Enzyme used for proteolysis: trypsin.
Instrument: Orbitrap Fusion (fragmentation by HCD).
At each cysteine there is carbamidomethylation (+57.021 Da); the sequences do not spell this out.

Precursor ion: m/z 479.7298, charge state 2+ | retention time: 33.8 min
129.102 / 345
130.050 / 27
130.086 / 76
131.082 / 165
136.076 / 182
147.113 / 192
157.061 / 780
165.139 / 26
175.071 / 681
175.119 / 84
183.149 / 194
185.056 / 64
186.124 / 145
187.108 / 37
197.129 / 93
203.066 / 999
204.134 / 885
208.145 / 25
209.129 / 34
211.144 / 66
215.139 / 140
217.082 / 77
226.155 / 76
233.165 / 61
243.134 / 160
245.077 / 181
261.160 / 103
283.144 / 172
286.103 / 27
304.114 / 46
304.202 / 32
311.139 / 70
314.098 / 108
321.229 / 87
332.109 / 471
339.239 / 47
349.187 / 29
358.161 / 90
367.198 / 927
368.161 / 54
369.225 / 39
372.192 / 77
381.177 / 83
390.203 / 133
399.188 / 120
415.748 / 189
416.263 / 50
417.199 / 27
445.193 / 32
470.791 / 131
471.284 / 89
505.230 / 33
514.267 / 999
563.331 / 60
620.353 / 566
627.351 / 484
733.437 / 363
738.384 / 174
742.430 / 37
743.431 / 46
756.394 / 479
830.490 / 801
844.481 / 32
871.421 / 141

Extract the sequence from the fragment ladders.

The neutral mass is 957.445 Da for the 2+ precursor at m/z 479.7298.

Reading from the C-terminal end, the y series starts at water plus a proton (19.018):
y1 147.113: +128.095 = K
y2 204.134: +57.021 = G
y3 367.198: +163.064 = Y
y4 514.267: +147.069 = F
y5 627.351: +113.084 = L/I
y6 756.394: +129.043 = E
y7 871.421: +115.027 = D
Last y -> MH+ (whole peptide): 87.03 = S

b series from the N-terminal end, starting value H+ (1.007):
b2 203.066: +202.059 = perhaps A + M, or D + S (order unknown)
b3 332.109: +129.043 = E
b4 445.193: +113.084 = L/I

Peptide matched to the spectrum: SDEIFYGK, computed mass 957.444 Da. Note that the steps do not separate L from I.

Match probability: 99%
Fragment assignments:
| m/z | ion |
|---|---|
| 129.102 | y1-H2O |
| 130.086 | y1-NH3 |
| 136.076 | Imm-Y |
| 147.113 | y1 |
| 175.071 | a2 |
| 185.056 | b2-H2O |
| 186.124 | y2-H2O |
| 187.108 | y2-NH3 |
| 203.066 | b2 |
| 204.134 | y2 |
| 215.139 | int EI-CO |
| 217.082 | int DE-CO |
| 233.165 | int IF-CO |
| 243.134 | int EI |
| 245.077 | int DE |
| 261.160 | int IF |
| 283.144 | int FY-CO |
| 304.114 | a3 |
| 311.139 | int FY |
| 314.098 | b3-H2O |
| 332.109 | b3 |
| 349.187 | y3-H2O |
| 358.161 | int DEI |
| 367.198 | y3 |
| 368.161 | int FYG |
| 372.192 | int EIF-H2O |
| 390.203 | int EIF |
| 417.199 | a4 |
| 445.193 | b4 |
| 505.230 | int DEIF |
| 514.267 | y4 |
| 627.351 | y5 |
| 738.384 | y6-H2O |
| 756.394 | y6 |
| 871.421 | y7 |